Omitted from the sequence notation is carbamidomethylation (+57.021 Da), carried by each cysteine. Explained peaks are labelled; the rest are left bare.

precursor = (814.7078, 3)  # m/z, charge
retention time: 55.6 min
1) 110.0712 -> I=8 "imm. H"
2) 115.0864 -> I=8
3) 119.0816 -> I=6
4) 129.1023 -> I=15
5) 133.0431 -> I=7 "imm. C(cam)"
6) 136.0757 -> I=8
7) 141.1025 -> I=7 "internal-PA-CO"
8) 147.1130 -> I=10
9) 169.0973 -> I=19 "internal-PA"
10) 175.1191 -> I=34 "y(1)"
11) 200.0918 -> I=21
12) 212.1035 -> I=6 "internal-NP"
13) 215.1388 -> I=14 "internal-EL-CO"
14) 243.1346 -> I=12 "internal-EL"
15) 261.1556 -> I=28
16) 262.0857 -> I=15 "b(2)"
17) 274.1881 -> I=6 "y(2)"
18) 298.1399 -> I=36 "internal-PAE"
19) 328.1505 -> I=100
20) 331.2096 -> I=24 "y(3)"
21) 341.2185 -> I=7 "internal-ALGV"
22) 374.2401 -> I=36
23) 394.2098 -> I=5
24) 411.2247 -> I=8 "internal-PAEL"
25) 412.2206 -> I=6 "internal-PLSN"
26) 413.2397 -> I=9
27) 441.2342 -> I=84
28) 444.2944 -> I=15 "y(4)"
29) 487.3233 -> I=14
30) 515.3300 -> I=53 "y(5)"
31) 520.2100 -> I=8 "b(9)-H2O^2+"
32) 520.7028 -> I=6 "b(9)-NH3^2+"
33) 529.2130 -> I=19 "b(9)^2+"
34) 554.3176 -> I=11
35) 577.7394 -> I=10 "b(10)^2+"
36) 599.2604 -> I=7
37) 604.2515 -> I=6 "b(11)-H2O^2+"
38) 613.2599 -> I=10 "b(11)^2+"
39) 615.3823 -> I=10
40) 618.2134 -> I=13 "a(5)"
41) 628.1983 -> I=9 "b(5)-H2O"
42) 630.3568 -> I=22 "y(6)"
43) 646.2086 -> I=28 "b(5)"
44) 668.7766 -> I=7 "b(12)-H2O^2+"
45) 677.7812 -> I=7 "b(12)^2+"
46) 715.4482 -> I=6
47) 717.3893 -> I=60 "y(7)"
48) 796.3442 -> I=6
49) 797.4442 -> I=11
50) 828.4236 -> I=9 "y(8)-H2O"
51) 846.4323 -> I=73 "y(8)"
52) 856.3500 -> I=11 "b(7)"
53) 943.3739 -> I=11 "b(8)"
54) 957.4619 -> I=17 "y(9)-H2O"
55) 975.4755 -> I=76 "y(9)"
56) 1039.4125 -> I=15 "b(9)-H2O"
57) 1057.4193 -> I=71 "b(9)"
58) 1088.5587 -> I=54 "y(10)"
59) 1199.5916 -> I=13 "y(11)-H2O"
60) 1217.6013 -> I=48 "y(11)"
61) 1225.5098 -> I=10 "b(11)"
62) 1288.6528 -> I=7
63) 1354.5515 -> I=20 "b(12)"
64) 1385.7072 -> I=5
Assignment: TCCSHPLSNPAELEESDALGVR, probability 0.99
Theoretical neutral mass: 2441.0951 Da
Intensity explained: 69%
Protein: Isopentenyl-diphosphate Delta-isomerase 1 (IDI1, Q13907)
Protein's organism: Homo sapiens
Observed mass: 2441.102 Da
Residues the ladder does not order: T1-C2, C3-H5, P6-L7

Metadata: The sample under study is from Homo sapiens. Recorded for this sample: clinical group: histologically normal; time: adult; material: frontal cortex; extract: basic reversed-phase peptide fractionation; method: basic reversed-phase fractionation, LTQ Orbitrap Elite; fraction: 24. Fragmented using HCD.